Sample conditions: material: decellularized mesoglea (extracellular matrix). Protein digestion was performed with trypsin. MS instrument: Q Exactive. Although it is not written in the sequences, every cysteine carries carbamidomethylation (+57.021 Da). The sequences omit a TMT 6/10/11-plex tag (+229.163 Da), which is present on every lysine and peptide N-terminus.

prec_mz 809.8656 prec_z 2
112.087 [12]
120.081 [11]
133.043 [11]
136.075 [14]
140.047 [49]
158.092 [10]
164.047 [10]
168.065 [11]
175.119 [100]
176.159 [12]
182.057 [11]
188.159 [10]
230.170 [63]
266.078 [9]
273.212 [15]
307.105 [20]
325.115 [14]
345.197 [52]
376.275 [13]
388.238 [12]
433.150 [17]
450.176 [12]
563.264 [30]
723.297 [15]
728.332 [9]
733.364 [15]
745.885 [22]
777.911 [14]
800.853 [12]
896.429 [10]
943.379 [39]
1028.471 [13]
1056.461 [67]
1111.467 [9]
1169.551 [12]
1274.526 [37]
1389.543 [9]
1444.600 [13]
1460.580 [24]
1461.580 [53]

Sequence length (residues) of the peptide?
Residue count: 10.

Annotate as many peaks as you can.
175.119,y1
450.176,y3
733.364,y6
896.429,y7
1274.526,y9
345.197,b1
563.264,b2
723.297,b3
943.379,b5
1056.461,b6
1169.551,b7
1444.600,b9
158.092,y1-NH3
433.150,y3-NH3
1028.471,a6
800.853,p-H2O^2
112.087,imm. R-NH3
133.043,imm. C(cam)
136.075,imm. Y
230.170,whole tag

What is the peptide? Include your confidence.
1. DW[Dioxidation]CYGIICDR | 90%

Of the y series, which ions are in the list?
y1, y3, y6, y7 and y9.

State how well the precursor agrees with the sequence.
That is an error of +3.0 ppm, since the calculated m/z is 809.8632.

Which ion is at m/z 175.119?
m/z 175.119, ion y1, the last residue (R), charge 1+.

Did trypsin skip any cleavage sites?
Zero missed sites.